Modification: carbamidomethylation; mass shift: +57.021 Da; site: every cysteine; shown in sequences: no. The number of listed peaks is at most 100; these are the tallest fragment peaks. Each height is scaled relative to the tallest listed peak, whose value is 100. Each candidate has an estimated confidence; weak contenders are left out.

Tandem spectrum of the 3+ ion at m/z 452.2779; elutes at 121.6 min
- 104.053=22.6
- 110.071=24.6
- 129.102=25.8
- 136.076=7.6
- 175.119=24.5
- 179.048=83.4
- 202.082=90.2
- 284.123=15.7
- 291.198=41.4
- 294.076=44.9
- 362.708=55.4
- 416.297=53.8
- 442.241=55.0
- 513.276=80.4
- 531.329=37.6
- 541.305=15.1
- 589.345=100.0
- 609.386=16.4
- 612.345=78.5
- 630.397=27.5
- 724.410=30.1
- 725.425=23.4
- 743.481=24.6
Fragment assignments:
mz,ion
416.297,y3 +IRK
531.329,y4 +D
630.397,y5 +V
743.481,y6 +L
442.241,b4
513.276,b5 +A
612.345,b6 +V
725.425,b7 +L
129.102,y1-H2O
Top hit: RGIDAVLVDIRK
Estimated probability: 99%
Error: +1.9 ppm
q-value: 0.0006
From protein: Large ribosomal subunit protein bL28 (rpmB, Q88C99)
Location: 62-73
Taxon: Pseudomonas putida
Stretches of unproven order: R1-D4, I10-K12

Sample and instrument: The sample was sourced from Pseudomonas putida KT2440. Conditions of this sample: strain: PaW85 (KT2440 isogenic); material: whole cells; genotype: truA deletion; medium: M9 glucose + casamino acids; time: mid-log phase. Proteolysis: trypsin. The mass spectrometer was LTQ Orbitrap XL.